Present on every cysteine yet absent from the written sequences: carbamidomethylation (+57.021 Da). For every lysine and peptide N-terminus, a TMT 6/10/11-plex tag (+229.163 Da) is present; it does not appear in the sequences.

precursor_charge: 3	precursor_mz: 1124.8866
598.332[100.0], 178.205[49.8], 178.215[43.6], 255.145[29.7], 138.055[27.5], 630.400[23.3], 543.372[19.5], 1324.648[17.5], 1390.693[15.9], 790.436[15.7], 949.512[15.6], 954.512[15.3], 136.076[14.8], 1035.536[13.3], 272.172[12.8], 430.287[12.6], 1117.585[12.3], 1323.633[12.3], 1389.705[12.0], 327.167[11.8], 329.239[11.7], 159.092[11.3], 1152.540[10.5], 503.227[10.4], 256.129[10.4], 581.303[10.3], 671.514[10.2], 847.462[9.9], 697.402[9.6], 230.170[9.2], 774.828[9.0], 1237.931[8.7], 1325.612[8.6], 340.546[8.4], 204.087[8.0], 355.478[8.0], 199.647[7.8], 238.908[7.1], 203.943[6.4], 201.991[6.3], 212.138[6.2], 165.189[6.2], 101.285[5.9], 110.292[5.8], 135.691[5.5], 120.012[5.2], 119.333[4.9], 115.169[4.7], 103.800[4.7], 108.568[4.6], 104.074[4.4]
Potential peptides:
  VTISCTGSSSNIGGGNYVSWYQQVPGTAPR (very likely, 90%)
Calculated mass: 3371.6407 Da; Matched intensity: 50%; Cleavages seen: 11 of 29; Species: Felis catus
Explained peaks:
136.076	imm Y
159.092	imm W
230.170	tag ion
255.145	y_2-NH3
256.129	int. PGT
272.172	y_2
327.167	int. PGTA
329.239	b_1
430.287	b_2
543.372	b_3
581.303	y_6-NH3
598.332	y_6
630.400	b_4
697.402	y_7
790.436	b_5
1035.536	b_8
1323.633	b_11
1324.648	b_11+i
1389.705	y_12

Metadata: Origin (species): Felis catus. The sample was digested using trypsin. Data were collected on Orbitrap Fusion Lumos.